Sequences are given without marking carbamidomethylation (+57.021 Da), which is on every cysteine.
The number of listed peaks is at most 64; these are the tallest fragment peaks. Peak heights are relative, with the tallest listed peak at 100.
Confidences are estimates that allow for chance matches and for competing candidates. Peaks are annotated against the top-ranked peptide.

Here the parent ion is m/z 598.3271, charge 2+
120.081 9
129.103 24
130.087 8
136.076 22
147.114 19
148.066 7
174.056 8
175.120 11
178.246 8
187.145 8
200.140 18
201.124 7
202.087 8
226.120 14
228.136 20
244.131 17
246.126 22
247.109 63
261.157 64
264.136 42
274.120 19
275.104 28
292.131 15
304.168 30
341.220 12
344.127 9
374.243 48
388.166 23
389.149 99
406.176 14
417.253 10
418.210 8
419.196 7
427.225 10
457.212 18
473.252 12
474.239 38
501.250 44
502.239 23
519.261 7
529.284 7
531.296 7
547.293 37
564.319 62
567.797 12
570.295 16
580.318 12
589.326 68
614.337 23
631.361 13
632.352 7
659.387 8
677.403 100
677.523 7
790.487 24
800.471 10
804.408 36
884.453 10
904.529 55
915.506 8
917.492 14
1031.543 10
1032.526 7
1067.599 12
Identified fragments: 147.114 = y1 +K, 261.157 = y2 +N, 374.243 = y3 +L, 564.319 = y4 +W(+3.99), 677.403 = y5 +I, 790.487 = y6 +I, 904.529 = y7 +N, 1067.599 = y8 +Y, 292.131 = b2 +QY, 406.176 = b3 +N, 519.261 = b4 +I, 632.352 = b5 +I, 129.103 = y1-H2O, 130.087 = y1-NH3, 244.131 = y2-NH3, 547.293 = y4-NH3, 274.120 = b2-H2O, 275.104 = b2-NH3, 388.166 = b3-H2O, 389.149 = b3-NH3, 501.250 = b4-H2O, 502.239 = b4-NH3, 614.337 = b5-H2O, 804.408 = b6-H2O, 917.492 = b7-H2O, 1031.543 = b8-H2O, 1032.526 = b8-NH3, 264.136 = a2, 589.326 = precursor-H2O++, 200.140 = int(NI-CO), 228.136 = int(NI), 304.168 = int(IW(+3.99)), 341.220 = int(NII), 417.253 = int(IIW(+3.99)), 418.210 = int(W(+3.99)LN), 531.296 = int(NIIW(+3.99)), 136.076 = imm. Y
Proposed sequence: QYNIIW(+3.99)LNK 0.90
Modifications: oxidation to kynurenine on W6 | Chemical formula: C56H86N14O15 | Theoretical neutral mass: 1194.6397 Da | Share of listed intensity explained: 75% | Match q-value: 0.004 | Protein match: Vitellogenin-6 (vit-6, P18948) | Position in protein: 1436-1444 | Taxon: Caenorhabditis elegans | Measured neutral mass: 1194.640 Da | Stretches of unproven order: none

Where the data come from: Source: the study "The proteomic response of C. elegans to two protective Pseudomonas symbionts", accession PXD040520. Organism(s): Caenorhabditis elegans. Conditions of this sample: material: whole body; genotype: wild type; treatment: Pseudomonas lurida MYb11; time: 12 h post L4 (young adult); medium: peptone-free medium plates. The peptides result from digestion with trypsin. Precursors were fragmented using HCD; instrument: Orbitrap Fusion Lumos.